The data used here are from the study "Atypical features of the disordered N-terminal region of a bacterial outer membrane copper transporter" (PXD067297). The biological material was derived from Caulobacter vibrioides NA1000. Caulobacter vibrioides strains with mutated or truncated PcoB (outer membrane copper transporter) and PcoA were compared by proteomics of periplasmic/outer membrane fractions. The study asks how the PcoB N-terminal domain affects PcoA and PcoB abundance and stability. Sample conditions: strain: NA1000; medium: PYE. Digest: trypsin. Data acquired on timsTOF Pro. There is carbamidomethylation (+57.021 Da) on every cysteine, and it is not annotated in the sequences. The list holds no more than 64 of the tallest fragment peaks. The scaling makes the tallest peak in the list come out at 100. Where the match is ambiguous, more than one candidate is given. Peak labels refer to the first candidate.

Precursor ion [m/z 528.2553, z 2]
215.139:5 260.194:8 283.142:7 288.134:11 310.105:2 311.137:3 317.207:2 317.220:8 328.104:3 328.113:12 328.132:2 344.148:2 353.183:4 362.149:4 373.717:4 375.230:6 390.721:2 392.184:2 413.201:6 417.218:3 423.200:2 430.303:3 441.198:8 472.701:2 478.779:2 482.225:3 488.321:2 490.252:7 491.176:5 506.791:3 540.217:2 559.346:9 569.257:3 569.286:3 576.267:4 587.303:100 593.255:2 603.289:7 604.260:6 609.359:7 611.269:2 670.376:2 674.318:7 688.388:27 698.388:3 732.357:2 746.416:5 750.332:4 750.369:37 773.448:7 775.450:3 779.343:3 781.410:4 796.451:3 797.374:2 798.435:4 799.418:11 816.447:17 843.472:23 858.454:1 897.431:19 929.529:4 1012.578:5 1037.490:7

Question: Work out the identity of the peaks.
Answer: 260.194 [y2+], 283.142 [internal FY-CO], 288.134 [b3-H2O+], 311.137 [internal FY], 328.113 [internal PDD], 344.148 [internal DDL], 375.230 [y3+], 441.198 [internal PDDL], 490.252 [y4+], 491.176 [internal YPDD], 569.286 [y5-H2O+], 587.303 [y5+], 732.357 [y6-H2O+], 750.369 [y6+], 897.431 [y7+]

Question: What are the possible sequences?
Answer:
1. GTFYPDDLK (confidence 0.99)
Likely also present: LRELEGVLAGEGQGR, charge 3, m/z 528.62; its peaks: 417.218 [y4+], 603.289 [y6+], 674.318 [y7+], 698.388 [b6+]